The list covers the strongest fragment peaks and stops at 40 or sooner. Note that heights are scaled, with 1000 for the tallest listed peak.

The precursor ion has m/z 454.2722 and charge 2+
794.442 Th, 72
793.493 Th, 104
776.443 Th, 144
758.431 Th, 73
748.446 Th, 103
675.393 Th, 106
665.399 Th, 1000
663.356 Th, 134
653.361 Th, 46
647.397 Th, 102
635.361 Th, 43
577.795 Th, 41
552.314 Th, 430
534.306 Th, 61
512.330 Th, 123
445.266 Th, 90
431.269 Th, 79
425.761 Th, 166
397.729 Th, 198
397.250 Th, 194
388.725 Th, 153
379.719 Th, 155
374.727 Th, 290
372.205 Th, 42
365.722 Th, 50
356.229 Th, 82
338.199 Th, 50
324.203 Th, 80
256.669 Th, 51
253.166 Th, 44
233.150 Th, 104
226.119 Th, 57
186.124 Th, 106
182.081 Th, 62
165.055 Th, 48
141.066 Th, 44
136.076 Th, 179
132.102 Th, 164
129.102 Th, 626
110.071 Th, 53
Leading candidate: GGKLRYTL
Reliability: confident
PTMs: none
Cleavages seen: 7 of 7
Precursor neutral mass: 906.530 Da
Order not shown by the fragments: none
Peak identities:
y1	132.10
y2	233.15
y4	552.31
y5	665.40
y6	793.49
y6++	397.25
y7++	425.76
b4	356.23
b5	512.33
b5++	256.67
b6	675.39
b6++	338.20
b7	776.44
b7++	388.73
y4-H2O	534.31
b3-NH3	226.12
b7-H2O	758.43
b7-H2O++	379.72
a6	647.40
a7	748.45
precursor-H2O++	445.27
internal-GK	186.12
immonium Y	136.08

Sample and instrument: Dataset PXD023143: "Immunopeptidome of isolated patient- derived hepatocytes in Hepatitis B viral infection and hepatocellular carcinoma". Sample source (organism): Homo sapiens. Experimental condition: extract: HLA-I bound peptides (immunoprecipitation). A protease was not used on the sample before the peptides were measured. Instrument: Orbitrap Fusion Lumos (fragmentation by HCD).